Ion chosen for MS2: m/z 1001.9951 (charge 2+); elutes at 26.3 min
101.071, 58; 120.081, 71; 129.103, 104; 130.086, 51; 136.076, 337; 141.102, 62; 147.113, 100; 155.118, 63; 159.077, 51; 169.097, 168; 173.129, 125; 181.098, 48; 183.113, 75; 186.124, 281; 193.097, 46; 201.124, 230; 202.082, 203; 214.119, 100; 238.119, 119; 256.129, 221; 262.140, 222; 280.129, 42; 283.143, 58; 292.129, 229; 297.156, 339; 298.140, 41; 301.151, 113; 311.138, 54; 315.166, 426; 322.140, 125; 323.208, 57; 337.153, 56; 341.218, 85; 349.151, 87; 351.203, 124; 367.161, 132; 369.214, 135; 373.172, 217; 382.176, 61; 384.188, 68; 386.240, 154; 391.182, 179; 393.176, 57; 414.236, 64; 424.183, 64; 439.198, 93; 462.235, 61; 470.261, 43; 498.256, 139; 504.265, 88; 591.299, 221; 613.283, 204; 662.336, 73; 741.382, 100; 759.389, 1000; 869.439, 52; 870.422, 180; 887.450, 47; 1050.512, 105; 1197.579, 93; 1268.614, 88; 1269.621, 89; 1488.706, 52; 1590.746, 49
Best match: LSNVTGYAFYQPASIEDK (confident)
Mods: none; Theoretical neutral mass: 2001.9684 Da; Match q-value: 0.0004; Order not fixed by the main ion series: L1-S2, G6-Y7
What each peak is:
101.071, 58 (immonium Q); 120.081, 71 (immonium F); 129.103, 104 (y1-H2O); 130.086, 51 (y1-NH3); 136.076, 337 (immonium Y); 141.102, 62 (int PA-CO); 147.113, 100 (y1); 155.118, 63 (none); 159.077, 51 (int TG); 169.097, 168 (int PA); 173.129, 125 (a2); 181.098, 48 (none); 183.113, 75 (b2-H2O); 186.124, 281 (int NV-CO); 193.097, 46 (none); 201.124, 230 (b2); 202.082, 203 (int SN); 214.119, 100 (int NV); 238.119, 119 (int PAS-H2O); 256.129, 221 (int PAS); 262.140, 222 (y2); 280.129, 42 (none); 283.143, 58 (int FY-CO); 292.129, 229 (int YQ); 297.156, 339 (b3-H2O); 298.140, 41 (b3-NH3); 301.151, 113 (int SNV); 311.138, 54 (int FY); 315.166, 426 (b3); 322.140, 125 (int TGY); 323.208, 57 (none); 337.153, 56 (none); 341.218, 85 (none); 349.151, 87 (none); 351.203, 124 (none); 367.161, 132 (none); 369.214, 135 (int PASI); 373.172, 217 (y3-H2O); 382.176, 61 (int YAF); 384.188, 68 (int QPAS); 386.240, 154 (a4); 391.182, 179 (y3); 393.176, 57 (int TGYA); 414.236, 64 (b4); 424.183, 64 (none); 439.198, 93 (int FYQ); 462.235, 61 (none); 470.261, 43 (none); 498.256, 139 (b5-NH3); 504.265, 88 (y4); 591.299, 221 (y5); 613.283, 204 (int PASIED); 662.336, 73 (y6); 741.382, 100 (y7-H2O); 759.389, 1000 (y7); 869.439, 52 (y8-H2O); 870.422, 180 (y8-NH3); 887.450, 47 (y8); 1050.512, 105 (y9); 1197.579, 93 (y10); 1268.614, 88 (y11); 1269.621, 89 (y11+i); 1488.706, 52 (y13); 1590.746, 49 (none)

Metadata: The peptides result from digestion with trypsin. Instrument of acquisition: Q Exactive.